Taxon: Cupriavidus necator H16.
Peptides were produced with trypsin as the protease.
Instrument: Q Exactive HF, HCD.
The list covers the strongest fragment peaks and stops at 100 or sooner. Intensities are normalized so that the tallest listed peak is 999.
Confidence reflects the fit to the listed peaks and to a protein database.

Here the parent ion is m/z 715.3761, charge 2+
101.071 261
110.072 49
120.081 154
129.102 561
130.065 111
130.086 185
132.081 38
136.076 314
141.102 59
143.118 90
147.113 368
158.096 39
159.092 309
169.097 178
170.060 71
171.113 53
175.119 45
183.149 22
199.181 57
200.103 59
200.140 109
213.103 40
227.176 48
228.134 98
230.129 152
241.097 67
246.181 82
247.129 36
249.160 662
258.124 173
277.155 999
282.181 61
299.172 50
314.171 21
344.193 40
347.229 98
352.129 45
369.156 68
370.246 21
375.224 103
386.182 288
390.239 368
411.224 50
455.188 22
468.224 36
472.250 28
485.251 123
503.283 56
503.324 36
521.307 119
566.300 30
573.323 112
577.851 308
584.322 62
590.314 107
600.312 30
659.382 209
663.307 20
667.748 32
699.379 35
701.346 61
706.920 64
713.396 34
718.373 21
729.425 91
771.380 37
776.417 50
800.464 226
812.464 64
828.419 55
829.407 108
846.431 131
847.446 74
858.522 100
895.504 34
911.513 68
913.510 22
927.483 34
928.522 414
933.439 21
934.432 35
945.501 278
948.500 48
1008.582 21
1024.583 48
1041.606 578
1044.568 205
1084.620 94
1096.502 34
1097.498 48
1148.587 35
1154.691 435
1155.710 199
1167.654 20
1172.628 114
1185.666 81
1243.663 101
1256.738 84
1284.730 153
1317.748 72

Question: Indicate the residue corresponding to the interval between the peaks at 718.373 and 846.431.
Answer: The interval measures 128.058 and matches glutamine (Q), residue mass 128.059.

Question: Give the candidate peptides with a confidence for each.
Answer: WAQVVQQSGAKID [confident]

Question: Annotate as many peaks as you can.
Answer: 247.129 -> y(2) | 375.224 -> y(3) | 503.283 -> y(5) | 590.314 -> y(6) | 718.373 -> y(7) | 846.431 -> y(8) | 945.501 -> y(9) | 1044.568 -> y(10) | 1172.628 -> y(11) | 1243.663 -> y(12) | 258.124 -> b(2) | 386.182 -> b(3) | 485.251 -> b(4) | 584.322 -> b(5) | 701.346 -> y(7)-NH3 | 828.419 -> y(8)-H2O | 829.407 -> y(8)-NH3 | 369.156 -> b(3)-NH3 | 468.224 -> b(4)-NH3 | 230.129 -> a(2) | 299.172 -> int(AQV) | 344.193 -> int(SGAK) | 370.246 -> int(GAKI) | 101.071 -> imm. Q | 159.092 -> imm. W
Further peaks fit a co-eluting peptide: IYILQARPETVK, 2+, precursor 715.92. Ions: 147.113 -> y(1) | 246.181 -> y(2) | 277.155 -> b(2) | 347.229 -> y(3) | 390.239 -> b(3) | 503.324 -> b(4) | 573.323 -> y(5) | 729.425 -> y(6) | 800.464 -> y(7) | 858.522 -> b(7) | 928.522 -> y(8) | 1041.606 -> y(9) | 1084.620 -> b(9) | 1154.691 -> y(10) | 1185.666 -> b(10) | 1284.730 -> b(11) | 1317.748 -> y(11)